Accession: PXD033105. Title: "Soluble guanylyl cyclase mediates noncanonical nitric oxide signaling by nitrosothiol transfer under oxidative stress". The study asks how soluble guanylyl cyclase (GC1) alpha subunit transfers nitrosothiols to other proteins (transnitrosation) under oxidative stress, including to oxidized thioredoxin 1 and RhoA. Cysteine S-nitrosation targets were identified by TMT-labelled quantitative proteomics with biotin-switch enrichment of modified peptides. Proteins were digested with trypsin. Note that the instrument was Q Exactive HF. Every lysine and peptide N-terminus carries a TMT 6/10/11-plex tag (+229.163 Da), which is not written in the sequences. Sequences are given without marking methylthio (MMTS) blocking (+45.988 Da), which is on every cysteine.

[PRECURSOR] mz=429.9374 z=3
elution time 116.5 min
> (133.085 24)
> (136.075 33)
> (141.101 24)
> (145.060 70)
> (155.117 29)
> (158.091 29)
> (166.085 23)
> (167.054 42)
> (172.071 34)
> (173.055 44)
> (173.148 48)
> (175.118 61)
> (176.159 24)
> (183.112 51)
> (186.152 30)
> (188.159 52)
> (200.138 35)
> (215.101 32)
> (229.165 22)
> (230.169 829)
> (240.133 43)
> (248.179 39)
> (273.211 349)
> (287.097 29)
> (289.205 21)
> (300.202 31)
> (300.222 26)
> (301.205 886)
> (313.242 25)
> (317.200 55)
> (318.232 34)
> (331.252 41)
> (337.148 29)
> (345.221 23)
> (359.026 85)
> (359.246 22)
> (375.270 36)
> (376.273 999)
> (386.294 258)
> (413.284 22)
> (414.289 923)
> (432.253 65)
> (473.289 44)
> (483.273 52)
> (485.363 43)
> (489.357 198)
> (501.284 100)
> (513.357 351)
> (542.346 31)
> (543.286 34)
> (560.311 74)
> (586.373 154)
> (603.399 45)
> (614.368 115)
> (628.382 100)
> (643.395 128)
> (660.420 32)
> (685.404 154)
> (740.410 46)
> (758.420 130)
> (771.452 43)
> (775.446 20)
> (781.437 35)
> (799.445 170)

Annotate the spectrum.
376.273 is y1 | 414.289 is b2 | 301.205 is b1 | 230.169 is tag ion | 513.357 is b3 | 273.211 is a1 | 386.294 is a2 | 489.357 is y2 | 799.445 is b6 | 685.404 is b5 | 586.373 is y3-NH3 | 758.420 is y5-NH3 | 643.395 is y4-NH3 | 628.382 is b4 | 145.060 is internal-DG-CO | 603.399 is y3 | 173.055 is internal-DG | 485.363 is a3 | 771.452 is a6 | 781.437 is b6-H2O | 172.071 is internal-GN | 215.101 is internal-VD | 660.420 is y4 | 287.097 is internal-DGN | 359.246 is y1-NH3 | 775.446 is y5

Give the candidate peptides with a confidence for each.
AIVDGNLK - 99%

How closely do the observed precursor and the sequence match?
The mass error is -4.7 ppm, as the calculated m/z is 429.9394.

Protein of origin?
Filamin-A (Flna, Q8BTM8, Mus musculus), residues 128 to 135 (shared; other genes: 6).

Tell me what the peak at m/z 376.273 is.
It is y1 at m/z 376.273: the last residue (K), charge 1+.

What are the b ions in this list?
b1, b2, b3, b4, b5 and b6.